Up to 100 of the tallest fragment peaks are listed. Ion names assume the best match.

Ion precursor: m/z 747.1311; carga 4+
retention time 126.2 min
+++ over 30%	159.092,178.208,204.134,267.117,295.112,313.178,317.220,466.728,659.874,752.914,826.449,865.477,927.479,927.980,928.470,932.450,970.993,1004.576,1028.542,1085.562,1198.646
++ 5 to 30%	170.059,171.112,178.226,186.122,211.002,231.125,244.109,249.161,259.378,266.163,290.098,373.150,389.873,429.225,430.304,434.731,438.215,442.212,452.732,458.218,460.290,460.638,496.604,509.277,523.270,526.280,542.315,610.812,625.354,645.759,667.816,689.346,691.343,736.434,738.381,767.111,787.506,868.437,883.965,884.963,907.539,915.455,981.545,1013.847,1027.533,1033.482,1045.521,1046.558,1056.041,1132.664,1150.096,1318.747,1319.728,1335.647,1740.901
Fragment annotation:
  204.134 y2 +GK
  317.220 y3 +I
  430.304 y4 +I
  907.539 y8
  1004.576 y9 +P
  1132.664 y10 +K
  1318.747 y12 +GE
  659.874 y12++
  752.914 y13++ +W
  826.449 y14++ +F
  883.965 y15++ +D
  927.479 y16++ +S
  970.993 y17++ +S
  1027.533 y18++ +L
  1056.041 y19++ +G
  266.163 b2 +KH
  429.225 b3 +Y
  542.315 b4 +L
  689.346 b5 +M(ox)
  438.215 b6++ +W
  932.450 b7 +G
  466.728 b7++
  1045.521 b8 +L
  523.270 b8++
  667.816 b11++ +SSD
  458.218 b7-NH3++
  171.112 internal-GL
  244.109 internal-WG
  290.098 internal-SSD
  373.150 internal-WGE
  159.092 Imm-W
  927.980 y16++ isotope
First choice: KHYLM(ox)WGLSSDFWGEKPNLSYIIGK [0.99]
Modifications: oxidation on M5
Error: +1.9 ppm
Share of listed intensity explained: 54%
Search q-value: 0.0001
Observed mass: 2984.495 Da
Order taken from the database: K1-H2, G14-E15, N18-Y21, G24-K25

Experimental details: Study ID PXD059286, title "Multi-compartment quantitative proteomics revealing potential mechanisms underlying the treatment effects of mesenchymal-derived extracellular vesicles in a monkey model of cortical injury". Biological source: Macaca mulatta. Aged female rhesus monkeys received a cortical injury to the hand area of primary motor cortex and were given intravenous vehicle (PBS) or mesenchymal stromal cell-derived extracellular vesicles; brain tissue, CSF and plasma proteomes were profiled over time. These runs are depleted plasma collected 14 days after injury, before the second infusion, from six monkeys. Sample details: material: depleted plasma; health: cortical injury of primary motor cortex; time: 14 days after injury (before second infusion). Digested with trypsin. Instrument and fragmentation method: Orbitrap Fusion Lumos, HCD.